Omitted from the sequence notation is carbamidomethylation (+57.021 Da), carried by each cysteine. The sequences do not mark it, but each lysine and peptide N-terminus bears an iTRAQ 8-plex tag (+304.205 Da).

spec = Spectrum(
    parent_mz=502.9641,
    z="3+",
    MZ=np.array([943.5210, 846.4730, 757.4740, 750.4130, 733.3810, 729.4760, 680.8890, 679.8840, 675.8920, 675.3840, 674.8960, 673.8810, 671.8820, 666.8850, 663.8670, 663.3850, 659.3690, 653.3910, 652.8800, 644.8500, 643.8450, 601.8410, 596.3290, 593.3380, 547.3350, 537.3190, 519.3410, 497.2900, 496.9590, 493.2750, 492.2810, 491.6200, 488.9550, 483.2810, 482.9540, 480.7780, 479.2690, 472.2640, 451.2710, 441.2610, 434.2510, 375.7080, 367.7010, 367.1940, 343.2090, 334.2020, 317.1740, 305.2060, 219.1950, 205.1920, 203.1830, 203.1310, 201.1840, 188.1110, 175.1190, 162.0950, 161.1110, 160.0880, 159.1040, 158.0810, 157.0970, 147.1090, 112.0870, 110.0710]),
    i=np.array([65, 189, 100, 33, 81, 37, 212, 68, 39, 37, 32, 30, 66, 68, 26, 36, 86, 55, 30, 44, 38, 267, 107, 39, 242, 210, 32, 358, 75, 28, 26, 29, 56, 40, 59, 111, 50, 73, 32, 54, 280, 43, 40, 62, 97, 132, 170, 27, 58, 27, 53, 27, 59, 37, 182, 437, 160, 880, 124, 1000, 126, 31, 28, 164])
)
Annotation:
  175.1190 y1 +R
  343.2090 y3 +PA
  750.4130 y6 +HNR
  375.7080 y6(2+)
  480.7780 y8(2+) +PL
  537.3190 y9(2+) +I
  434.2510 b1 +E
  547.3350 b2 +I
  757.4740 b4 +PL
  666.8850 b9(2+)
  596.3290 y5-17
  733.3810 y6-17
  367.1940 y6-17(2+)
  846.4730 y7-17
  943.5210 y8-17
  472.2640 y8-17(2+)
  519.3410 a2
  729.4760 a4
  496.9590 p-18(3+)
  497.2900 p-17(3+)
  110.0710 imm(H)
  112.0870 imm(R-17)
ID: EIPLHNRPAR
ID confidence: 0.65
Other candidates: ELPLHNRPAR, probability 0.30
Precursor neutral mass: 1505.870 Da

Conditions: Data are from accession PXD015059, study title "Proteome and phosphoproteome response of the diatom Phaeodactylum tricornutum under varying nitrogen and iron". This sample is of Phaeodactylum tricornutum origin. Conditions of this sample: material: cells. Digestion of the proteins employed trypsin. MS/MS acquired on LTQ Orbitrap Velos.